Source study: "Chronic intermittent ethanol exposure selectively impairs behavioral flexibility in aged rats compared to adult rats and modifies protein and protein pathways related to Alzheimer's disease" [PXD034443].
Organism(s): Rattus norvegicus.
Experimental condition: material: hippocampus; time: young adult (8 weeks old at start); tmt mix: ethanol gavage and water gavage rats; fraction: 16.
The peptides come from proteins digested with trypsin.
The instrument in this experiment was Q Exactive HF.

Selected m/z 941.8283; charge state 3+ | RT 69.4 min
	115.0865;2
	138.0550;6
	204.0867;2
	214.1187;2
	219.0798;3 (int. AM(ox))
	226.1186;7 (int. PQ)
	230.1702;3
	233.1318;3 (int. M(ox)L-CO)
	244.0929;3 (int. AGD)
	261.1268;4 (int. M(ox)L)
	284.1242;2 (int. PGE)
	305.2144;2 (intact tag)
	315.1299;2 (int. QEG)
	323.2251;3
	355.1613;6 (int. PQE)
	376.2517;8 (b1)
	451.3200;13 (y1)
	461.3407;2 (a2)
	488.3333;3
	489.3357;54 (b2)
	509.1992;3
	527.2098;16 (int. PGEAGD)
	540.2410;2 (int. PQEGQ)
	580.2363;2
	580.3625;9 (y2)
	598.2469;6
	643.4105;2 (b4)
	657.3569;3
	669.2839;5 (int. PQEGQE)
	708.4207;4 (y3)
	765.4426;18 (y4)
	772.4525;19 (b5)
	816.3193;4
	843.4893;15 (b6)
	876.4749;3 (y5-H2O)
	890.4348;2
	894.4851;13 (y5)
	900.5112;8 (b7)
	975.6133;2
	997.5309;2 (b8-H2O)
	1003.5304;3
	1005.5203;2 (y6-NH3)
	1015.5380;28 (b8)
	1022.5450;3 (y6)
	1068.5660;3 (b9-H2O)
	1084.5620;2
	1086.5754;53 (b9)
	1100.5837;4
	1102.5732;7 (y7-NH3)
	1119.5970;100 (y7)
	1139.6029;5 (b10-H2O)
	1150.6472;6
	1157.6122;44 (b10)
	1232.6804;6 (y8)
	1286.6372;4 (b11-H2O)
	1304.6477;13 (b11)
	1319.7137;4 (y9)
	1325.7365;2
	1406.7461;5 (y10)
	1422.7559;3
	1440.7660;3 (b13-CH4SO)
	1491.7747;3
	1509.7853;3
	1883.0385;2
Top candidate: (tmtpro)-AIPGEAGDAAM(ox)LSSLPQEGQEK(tmtpro) [99%]
Modified residues: a TMTpro tag on the N-terminus, oxidation on M11 and a TMTpro tag on K22
Elemental formula: C108[13C]14H201N27[15N]4O42S
Monoisotopic mass: 2822.4617 Da
Precursor error: +0.5 ppm
Matched intensity: 88%
Cleavages seen: 20 of 21
Protein match: Regulator of microtubule dynamics protein 3 (Rmdn3, Q66H15)
Location: 68-89
Species: Rattus norvegicus
Measured neutral mass: 2822.463 Da
Stretches of unproven order: P3-G4